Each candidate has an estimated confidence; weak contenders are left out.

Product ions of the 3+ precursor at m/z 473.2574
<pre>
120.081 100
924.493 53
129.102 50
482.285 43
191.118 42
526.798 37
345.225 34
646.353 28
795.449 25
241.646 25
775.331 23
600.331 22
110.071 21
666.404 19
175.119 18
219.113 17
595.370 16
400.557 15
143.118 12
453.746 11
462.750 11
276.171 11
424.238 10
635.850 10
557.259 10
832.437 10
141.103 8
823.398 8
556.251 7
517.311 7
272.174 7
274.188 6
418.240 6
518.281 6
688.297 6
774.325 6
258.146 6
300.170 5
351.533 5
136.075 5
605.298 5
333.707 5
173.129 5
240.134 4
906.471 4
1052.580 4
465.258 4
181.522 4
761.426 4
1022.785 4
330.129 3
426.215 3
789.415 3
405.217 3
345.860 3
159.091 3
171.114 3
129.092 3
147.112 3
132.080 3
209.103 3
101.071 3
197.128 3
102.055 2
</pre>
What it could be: {"FAFKEEALHAVR": "confident"}
Monoisotopic mass: 1416.7514 Da | Cleavages seen: 11 of 11 | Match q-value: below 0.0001 | Source protein: RNA recognition motif-containing protein (TGME49_321500, S8FBK6) | Order taken from the database: none
Fragment annotation:
| m/z | ion |
|---|---|
| 102.055 | immonium E |
| 110.071 | immonium H |
| 120.081 | immonium F |
| 143.118 | int(AV-28) |
| 171.114 | int(AV) |
| 175.119 | y1 |
| 191.118 | a2 |
| 209.103 | int(HA) |
| 219.113 | b2 |
| 240.134 | int(KE-18) |
| 241.646 | y4(2+) |
| 258.146 | int(KE) |
| 274.188 | y2 |
| 276.171 | int(FK) |
| 330.129 | int(EEA) |
| 333.707 | y6(2+) |
| 345.225 | y3 |
| 351.533 | y9(3+) |
| 400.557 | y10(3+) |
| 405.217 | int(FKE) |
| 424.238 | y11(3+) |
| 453.746 | y8-18(2+) |
| 462.750 | y8(2+) |
| 465.258 | y4-17 |
| 482.285 | y4 |
| 518.281 | y9-17(2+) |
| 526.798 | y9(2+) |
| 595.370 | y5 |
| 600.331 | y10(2+) |
| 635.850 | y11(2+) |
| 666.404 | y6 |
| 795.449 | y7 |
| 823.398 | b7 |
| 924.493 | y8 |
| 1052.580 | y9 |

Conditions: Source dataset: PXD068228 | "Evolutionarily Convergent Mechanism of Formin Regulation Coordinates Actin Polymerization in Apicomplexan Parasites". Taxonomy: Toxoplasma gondii ME49. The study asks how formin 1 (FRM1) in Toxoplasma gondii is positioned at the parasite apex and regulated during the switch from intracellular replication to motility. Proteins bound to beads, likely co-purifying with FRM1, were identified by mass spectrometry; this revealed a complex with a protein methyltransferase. Sample conditions: strain: ME49; extract: in-gel tryptic digest. Enzyme used for proteolysis: trypsin. The mass spectrometer used for acquisition was Orbitrap Eclipse.